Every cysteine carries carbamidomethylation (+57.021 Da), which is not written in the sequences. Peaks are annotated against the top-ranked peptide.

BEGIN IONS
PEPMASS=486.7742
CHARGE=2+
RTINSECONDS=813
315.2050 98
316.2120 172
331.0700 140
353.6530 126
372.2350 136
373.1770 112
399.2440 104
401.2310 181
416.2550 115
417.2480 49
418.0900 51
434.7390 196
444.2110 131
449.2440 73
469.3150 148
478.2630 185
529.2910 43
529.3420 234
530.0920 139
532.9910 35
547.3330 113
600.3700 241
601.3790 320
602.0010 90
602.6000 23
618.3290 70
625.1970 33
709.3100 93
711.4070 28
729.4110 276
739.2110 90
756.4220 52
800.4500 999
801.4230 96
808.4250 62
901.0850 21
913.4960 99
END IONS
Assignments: 315.2050 -> y3+, 416.2550 -> y4+, 529.3420 -> y5+, 600.3700 -> y6+, 729.4110 -> y7+, 800.4500 -> y8+, 373.1770 -> b4+, 444.2110 -> b5+, 711.4070 -> y7-H2O+, 808.4250 -> b9-H2O+, 478.2630 -> p-NH3++
Shortlist:
1. ATAEALTPAK 99%
Chemical formula: C42H73N11O15; Precursor mass error: +5.2 ppm; Share of listed intensity explained: 48%; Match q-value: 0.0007; Species: Chlamydomonas reinhardtii; Observed mass: 971.534 Da; Residues the ladder does not order: A1-T2, P8-K10

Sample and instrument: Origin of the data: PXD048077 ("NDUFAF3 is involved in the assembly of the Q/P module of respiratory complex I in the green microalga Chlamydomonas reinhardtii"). The sample is from Chlamydomonas reinhardtii. Digestion enzyme: trypsin. Run on Q Exactive.